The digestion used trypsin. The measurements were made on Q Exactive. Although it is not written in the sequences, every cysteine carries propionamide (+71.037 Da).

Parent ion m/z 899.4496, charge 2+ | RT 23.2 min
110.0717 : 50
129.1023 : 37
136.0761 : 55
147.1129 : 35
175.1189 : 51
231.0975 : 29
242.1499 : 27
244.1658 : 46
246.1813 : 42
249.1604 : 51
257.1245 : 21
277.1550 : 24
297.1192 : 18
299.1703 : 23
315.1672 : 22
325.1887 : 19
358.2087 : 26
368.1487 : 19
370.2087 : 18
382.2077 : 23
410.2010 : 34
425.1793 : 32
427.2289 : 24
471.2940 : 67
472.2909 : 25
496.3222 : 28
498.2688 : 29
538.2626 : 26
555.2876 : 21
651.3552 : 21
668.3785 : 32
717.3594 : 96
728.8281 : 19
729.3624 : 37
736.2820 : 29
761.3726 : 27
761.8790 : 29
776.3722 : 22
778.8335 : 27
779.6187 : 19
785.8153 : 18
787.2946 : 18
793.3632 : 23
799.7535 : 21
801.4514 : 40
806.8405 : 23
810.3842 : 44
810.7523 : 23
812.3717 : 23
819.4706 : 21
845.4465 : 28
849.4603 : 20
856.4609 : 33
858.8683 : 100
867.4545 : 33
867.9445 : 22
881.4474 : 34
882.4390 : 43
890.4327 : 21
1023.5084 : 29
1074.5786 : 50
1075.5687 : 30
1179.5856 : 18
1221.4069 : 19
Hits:
1. YISM[Oxidation]NVTQKPFDNPK, 99%
Molecular formula: C80H124N20O25S | Calculated monoisotopic mass: 1796.8767 Da | Error: +4.4 ppm | Bond coverage: 6 of 14
Labelled peaks:
- y1-H2O, 129.1023
- Y immonium, 136.0761
- y1, 147.1129
- y2, 244.1658
- a2, 249.1604
- b2, 277.1550
- internal NVT, 315.1672
- y3, 358.2087
- y6, 717.3594
- y13²⁺, 761.3726
- y13²⁺ M+1, 761.8790
- y7, 845.4465
- p-H2O²⁺, 890.4327